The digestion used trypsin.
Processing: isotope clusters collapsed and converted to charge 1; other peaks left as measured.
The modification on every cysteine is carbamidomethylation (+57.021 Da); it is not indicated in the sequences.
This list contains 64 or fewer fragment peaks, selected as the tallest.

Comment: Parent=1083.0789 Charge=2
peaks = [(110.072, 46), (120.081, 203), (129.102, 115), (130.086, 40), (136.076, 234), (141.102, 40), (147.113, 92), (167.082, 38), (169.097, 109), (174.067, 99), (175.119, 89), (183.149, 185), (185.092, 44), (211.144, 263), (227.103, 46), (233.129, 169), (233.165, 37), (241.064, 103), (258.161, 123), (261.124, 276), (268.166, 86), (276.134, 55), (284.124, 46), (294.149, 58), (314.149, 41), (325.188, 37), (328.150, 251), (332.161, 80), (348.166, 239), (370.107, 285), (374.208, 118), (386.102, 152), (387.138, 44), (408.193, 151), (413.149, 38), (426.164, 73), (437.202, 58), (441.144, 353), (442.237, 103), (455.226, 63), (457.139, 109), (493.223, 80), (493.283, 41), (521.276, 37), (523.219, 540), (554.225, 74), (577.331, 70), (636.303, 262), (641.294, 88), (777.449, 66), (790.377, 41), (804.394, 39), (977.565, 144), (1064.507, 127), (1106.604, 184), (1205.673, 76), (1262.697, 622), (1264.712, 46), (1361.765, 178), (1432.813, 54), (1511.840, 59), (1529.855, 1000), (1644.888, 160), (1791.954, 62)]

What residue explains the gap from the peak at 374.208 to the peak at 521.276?
The interval measures 147.068 and matches phenylalanine (F), residue mass 147.068.

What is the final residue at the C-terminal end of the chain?
R = arginine.

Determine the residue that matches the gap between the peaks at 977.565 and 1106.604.
Spacing 129.039 -> glutamate (E), residue mass 129.043.

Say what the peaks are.
175.12 [y1 +R], 577.33 [y5], 777.45 [y7 +TV], 977.57 [y9 +SL], 1106.60 [y10 +E], 1205.67 [y11 +V], 1262.70 [y12 +G], 1361.77 [y13 +V], 1432.81 [y14 +A], 1529.86 [y15 +P], 1644.89 [y16 +D], 1791.95 [y17 +F], 211.14 [b2 +LP], 374.21 [b3 +Y], 521.28 [b4 +F], 636.30 [b5 +D], 804.39 [b7 +PA], 1511.84 [y15-H2O], 183.15 [a2], 493.28 [a4], 141.10 [internal-PA-CO], 169.10 [internal-PA], 233.13 [internal-PY-CO], 261.12 [internal-PY], 268.17 [internal-PAV], 284.12 [internal-DPA], 325.19 [internal-PAVG], 408.19 [internal-PYF], 426.16 [internal-YFD], 523.22 [internal-PYFD], 120.08 [Imm-F], 136.08 [Imm-Y]

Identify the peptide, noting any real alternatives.
LPYFDPAVGVESLTVTTISR (very high)